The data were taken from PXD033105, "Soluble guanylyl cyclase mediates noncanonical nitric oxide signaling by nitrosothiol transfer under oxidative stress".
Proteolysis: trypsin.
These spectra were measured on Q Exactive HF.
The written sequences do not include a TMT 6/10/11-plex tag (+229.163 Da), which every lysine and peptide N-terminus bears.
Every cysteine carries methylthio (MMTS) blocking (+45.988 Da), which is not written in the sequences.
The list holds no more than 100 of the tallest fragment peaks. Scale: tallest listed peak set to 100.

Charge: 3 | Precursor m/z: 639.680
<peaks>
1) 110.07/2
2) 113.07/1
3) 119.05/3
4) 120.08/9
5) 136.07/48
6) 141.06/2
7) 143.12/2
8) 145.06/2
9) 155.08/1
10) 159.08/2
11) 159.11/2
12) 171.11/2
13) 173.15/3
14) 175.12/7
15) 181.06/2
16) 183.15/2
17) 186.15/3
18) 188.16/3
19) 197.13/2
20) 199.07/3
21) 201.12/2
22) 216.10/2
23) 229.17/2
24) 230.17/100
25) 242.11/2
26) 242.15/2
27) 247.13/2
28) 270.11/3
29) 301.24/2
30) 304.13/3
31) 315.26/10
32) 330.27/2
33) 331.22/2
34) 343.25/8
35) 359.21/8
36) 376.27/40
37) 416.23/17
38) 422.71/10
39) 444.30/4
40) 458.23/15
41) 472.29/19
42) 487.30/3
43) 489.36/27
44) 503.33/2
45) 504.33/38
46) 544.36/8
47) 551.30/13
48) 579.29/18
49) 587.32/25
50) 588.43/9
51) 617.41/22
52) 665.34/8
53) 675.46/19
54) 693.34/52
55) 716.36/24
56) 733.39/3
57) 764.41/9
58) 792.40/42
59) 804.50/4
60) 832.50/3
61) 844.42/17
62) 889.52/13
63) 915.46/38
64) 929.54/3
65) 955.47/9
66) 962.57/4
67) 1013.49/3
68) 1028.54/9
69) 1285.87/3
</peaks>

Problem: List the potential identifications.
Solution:
1. EGYNVYGTESVKI [0.99]

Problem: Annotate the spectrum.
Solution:
y2+	489.36
y3+	588.43
y4+	675.46
y5+	804.50
y7+	962.57
b1+	359.21
b2+	416.23
b3+	579.29
b4+	693.34
b5+	792.40
b6+	955.47
a1+	331.22
a3+	551.30
a4+	665.34
a5+	764.41
internal SVK	544.36
imm(Y)	136.07
cleaved tag	230.17
Looks chimeric with: IEDEQALGSQLQK/3 at m/z 639.69, with y1+ 376.27, b2+ 472.29, y2+ 504.33, b3+ 587.32, y3+ 617.41, b4+ 716.36, y5+ 832.50, b5+ 844.42, y6+ 889.52, b6+ 915.46, b7+ 1028.54